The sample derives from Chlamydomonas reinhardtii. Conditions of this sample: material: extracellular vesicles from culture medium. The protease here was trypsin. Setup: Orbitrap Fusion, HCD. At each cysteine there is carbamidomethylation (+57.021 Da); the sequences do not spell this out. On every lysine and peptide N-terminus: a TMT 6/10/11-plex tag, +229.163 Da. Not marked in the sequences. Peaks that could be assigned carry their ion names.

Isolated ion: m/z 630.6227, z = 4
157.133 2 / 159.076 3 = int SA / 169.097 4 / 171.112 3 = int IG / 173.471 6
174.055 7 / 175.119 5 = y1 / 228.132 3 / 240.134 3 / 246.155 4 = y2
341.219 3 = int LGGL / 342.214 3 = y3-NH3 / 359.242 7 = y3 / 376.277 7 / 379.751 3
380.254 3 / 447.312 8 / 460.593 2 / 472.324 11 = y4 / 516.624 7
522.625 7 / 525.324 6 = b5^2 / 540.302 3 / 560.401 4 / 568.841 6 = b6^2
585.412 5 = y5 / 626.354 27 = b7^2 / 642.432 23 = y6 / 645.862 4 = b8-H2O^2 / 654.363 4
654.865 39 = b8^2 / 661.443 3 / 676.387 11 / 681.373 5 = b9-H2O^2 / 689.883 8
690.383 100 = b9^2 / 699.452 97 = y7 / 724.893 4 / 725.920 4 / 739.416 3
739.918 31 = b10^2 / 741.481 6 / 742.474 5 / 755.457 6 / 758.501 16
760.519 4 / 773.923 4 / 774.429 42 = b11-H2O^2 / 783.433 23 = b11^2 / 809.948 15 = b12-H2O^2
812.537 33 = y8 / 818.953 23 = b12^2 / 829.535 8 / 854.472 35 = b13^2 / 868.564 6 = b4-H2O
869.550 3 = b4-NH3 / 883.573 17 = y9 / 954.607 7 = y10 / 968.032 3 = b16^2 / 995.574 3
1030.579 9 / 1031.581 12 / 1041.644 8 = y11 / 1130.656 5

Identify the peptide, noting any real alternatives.
KEIGYSN(+0.98)GAVSAALGGLLLAR [98%]

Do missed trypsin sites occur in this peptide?
Cleavage did not occur after K1; the total is 1.

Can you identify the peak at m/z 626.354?
That's b7^2 at m/z 626.354, in other words the first 7 residues (KEIGYSN), charge 2+.

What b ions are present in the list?
b5, b6, b7, b8, b9, b10, b11, b12, b13 and b16.

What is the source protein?
Uncharacterized protein (CHLRE_07g349200v5, A0A2K3DL49), residues 103 to 123.